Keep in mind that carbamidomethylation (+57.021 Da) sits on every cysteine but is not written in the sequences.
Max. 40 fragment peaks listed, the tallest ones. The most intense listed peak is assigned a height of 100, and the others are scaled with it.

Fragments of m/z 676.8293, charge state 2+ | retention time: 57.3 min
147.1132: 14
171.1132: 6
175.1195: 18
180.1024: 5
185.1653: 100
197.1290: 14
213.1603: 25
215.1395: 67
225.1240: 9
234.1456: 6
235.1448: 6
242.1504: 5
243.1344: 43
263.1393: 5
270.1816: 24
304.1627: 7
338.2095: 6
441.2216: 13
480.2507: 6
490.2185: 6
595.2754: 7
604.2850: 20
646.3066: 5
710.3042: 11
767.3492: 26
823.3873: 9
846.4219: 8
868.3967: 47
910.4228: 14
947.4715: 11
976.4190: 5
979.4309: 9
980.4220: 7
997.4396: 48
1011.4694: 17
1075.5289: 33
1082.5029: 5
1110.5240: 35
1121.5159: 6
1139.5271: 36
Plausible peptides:
1. ELLETYYHER, very strong
PTMs: none
Formula: C61H89N15O20
Monoisotopic mass: 1351.6408 Da
Matched intensity: 48%
Backbone bonds with an ion: 8 of 9
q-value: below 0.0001
Protein: CHK kinase-like domain-containing protein (101744771, A0A8R2DNN7)
Protein positions: 202-211
Organism: Bombyx mori
Measured neutral mass: 1351.644 Da
Peak annotations:
ion	m/z
y1+	175.12
a2+	215.14
b2-H2O+	225.12
b2+	243.13
y2+	304.16
b3-H2O+	338.21
y3+	441.22
y7-H2O++	490.22
y4+	604.29
y5+	767.35
y6+	868.40
y7-H2O+	979.43
y7-NH3+	980.42
y7+	997.44
y8+	1110.52

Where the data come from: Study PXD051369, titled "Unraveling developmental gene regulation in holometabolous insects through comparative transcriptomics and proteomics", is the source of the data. The sample analysed here came from Bombyx mori. Experimental condition: material: whole animal; time: pupa, day 3 post-pupation; stage: pupa. The digest was prepared with trypsin. MS/MS on Orbitrap Exploris 480, fragmentation by HCD.